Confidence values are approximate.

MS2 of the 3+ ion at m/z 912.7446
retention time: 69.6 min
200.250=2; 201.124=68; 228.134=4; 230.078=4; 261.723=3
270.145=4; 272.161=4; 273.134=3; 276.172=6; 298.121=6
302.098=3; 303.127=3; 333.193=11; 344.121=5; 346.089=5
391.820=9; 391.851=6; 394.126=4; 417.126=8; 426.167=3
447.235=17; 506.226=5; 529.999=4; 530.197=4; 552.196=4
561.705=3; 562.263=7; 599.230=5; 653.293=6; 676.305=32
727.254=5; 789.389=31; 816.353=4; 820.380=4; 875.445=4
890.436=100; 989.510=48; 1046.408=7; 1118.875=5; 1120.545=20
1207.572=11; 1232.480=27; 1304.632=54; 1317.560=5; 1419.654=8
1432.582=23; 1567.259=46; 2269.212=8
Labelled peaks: b2 at 201.124, int. LN at 228.134, int. ND at 230.078, b3 at 272.161, int. FK at 276.172, int. ADD at 302.098, y2 at 333.193, int. NDN at 344.121, int. DDD at 346.089, int. DDY at 394.126, int. ADDD at 417.126, int. DYF at 426.167, y3 at 447.235, int. KFDD at 506.226, int. NDNW at 530.197, y4 at 562.263, b6-18 at 599.230, y5 at 676.305, y6 at 789.389, y7 at 890.436, y8 at 989.510, y9 at 1120.545, y10 at 1207.572, y11 at 1304.632, b11 at 1317.560, y12 at 1419.654, b12 at 1432.582
Candidate: SIADDDYFKFDDPSMVTLNDNWK [0.99]
Modified residues: none; Chemical formula: C122H174N28O42S; Theoretical neutral mass: 2735.2061 Da; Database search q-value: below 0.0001; Precursor neutral mass: 2735.212 Da; Residues the ladder does not order: S1-I2, D4-D11, W22-K23

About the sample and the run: The specimen is from Schistosoma mansoni. Recorded for this sample: material: esophageal fragment; time: adult, 45 days after mouse infection. Protease: trypsin.